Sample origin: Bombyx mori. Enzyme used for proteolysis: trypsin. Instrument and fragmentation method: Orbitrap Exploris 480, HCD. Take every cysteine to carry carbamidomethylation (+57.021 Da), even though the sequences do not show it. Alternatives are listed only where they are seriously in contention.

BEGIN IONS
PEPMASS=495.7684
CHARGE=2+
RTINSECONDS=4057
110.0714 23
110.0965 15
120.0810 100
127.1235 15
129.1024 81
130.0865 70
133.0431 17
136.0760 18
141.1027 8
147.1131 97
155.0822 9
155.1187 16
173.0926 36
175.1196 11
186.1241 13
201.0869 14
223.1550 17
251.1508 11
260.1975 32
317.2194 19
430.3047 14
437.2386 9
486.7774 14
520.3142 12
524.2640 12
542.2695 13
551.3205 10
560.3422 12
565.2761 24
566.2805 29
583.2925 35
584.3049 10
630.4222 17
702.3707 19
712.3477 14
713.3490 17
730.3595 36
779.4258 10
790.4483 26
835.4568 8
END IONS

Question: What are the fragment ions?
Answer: y1 +K at 147.1131, y2 +L at 260.1975, y3 +G at 317.2194, y4 +L at 430.3047, y6 +SI at 630.4222, y7 +C at 790.4483, b2 +AE at 201.0869, y1-H2O at 129.1024, y1-NH3 at 130.0865, a2 at 173.0926, imm. C(cam) at 133.0431

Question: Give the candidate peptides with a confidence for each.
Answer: AECSILGLK (confidence 0.99)

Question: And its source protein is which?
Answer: MOSC domain-containing protein (692954, A0A8R2RB64), residues 69 to 77.